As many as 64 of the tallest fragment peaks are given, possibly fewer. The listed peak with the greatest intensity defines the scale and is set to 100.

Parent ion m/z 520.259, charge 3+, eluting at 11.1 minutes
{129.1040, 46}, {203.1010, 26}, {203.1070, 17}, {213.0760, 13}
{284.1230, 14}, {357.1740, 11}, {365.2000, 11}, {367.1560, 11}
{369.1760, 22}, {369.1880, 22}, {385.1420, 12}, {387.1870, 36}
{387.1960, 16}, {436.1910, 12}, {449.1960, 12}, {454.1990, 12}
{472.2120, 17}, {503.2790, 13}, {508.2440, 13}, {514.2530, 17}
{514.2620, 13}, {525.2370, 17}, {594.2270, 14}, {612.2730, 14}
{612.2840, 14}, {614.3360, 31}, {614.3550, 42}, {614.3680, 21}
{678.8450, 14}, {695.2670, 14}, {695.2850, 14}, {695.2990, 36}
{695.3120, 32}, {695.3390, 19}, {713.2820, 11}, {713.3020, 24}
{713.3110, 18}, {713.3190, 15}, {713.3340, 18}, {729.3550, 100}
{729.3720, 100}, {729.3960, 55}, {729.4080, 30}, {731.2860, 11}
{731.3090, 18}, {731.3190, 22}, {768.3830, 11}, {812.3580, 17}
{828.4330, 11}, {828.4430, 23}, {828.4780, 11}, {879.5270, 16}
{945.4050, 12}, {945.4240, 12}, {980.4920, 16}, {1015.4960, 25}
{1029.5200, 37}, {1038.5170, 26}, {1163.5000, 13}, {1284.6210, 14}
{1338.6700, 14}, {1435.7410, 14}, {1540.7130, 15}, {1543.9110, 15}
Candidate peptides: {"DPATSASTVDVKPSPS": "90%"}
Mods: none
Calculated monoisotopic mass: 1557.7522 Da
Bond coverage: 7 of 15
Protein: Tax1-binding protein 1 (TAX1BP1, Q86VP1)
Protein's organism: Homo sapiens
Neutral mass: 1557.755 Da
Order taken from the database: D1-A3, T4-S5, A6-T8, V11-K12, P13-S14, P15-S16
Explained peaks: y2 at 203.1010; y4 at 387.1870; y6 at 614.3550; y7 at 729.3720; y7++ at 365.2000; y8 at 828.4430; b3 at 284.1230; b5 at 472.2120; b8 at 731.3190; b10 at 945.4240; b14++ at 678.8450; y4-H2O at 369.1760; b4-H2O at 367.1560; b5-H2O at 454.1990; b6-H2O at 525.2370; b7-H2O at 612.2730; b8-H2O at 713.3110; b9-H2O at 812.3580; b14-H2O at 1338.6700; b15-H2O at 1435.7410; precursor-H2O+++ at 514.2530; int. PATS at 357.1740

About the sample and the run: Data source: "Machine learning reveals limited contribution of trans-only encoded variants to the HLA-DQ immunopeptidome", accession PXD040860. The sample was sourced from Homo sapiens. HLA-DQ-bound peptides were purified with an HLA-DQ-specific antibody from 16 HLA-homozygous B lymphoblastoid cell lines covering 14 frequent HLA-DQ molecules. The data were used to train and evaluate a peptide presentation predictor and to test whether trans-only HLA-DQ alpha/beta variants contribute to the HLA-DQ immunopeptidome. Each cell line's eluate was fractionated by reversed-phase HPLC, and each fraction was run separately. Recorded for this sample: run type: fraction series; strain: IHW09052; material: HLA-homozygous B lymphoblastoid cells; medium: RPMI with 15% fetal bovine serum and sodium pyruvate; extract: HLA-DQ-bound peptides (SPVL3 antibody affinity eluate); fraction: RP-HPLC fraction 16. Sample preparation did not include digestion with a protease. Spectra were acquired on TripleTOF 5600.